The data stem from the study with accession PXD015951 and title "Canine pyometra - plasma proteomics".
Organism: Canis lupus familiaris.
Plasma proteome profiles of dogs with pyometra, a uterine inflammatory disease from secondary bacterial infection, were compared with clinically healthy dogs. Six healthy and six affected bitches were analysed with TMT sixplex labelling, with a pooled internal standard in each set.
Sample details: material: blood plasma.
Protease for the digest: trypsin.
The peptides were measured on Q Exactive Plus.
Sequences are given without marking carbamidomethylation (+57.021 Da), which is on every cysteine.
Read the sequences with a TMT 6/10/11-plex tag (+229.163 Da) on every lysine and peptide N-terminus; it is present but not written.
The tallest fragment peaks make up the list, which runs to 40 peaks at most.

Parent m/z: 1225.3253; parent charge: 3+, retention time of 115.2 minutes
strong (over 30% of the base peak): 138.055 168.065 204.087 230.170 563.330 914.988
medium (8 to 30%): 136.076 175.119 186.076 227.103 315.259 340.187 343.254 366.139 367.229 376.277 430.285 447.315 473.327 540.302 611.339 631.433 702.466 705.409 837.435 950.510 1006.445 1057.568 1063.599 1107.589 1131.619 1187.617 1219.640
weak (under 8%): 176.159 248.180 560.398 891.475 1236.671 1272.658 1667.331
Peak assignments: y1 +R 175.12, y4 +FQL 563.33, y10 1131.62, b1 +L 343.25, b2 +S 430.29, b4 +FQ 705.41, b6 +GE 891.48, b10 1219.64, b16²⁺ 914.99, b17²⁺ +A 950.51, b19²⁺ +TL 1057.57, b22²⁺ +VCV 1236.67, a1 315.26, whole tag 230.17
Best hit: LSFQGESAGLLRPGADATLVCVAPLSGVDFQLR (confidence 0.90)
PTMs: only the fixed ones | Elemental formula: C160[13C]4H266N43[15N]O49S | Explained intensity: 40% | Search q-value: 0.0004 | Source protein: Alpha-1-B glycoprotein (A1BG, A0A8I3MIF9) | Organism: Canis lupus | Neutral mass: 3672.954 Da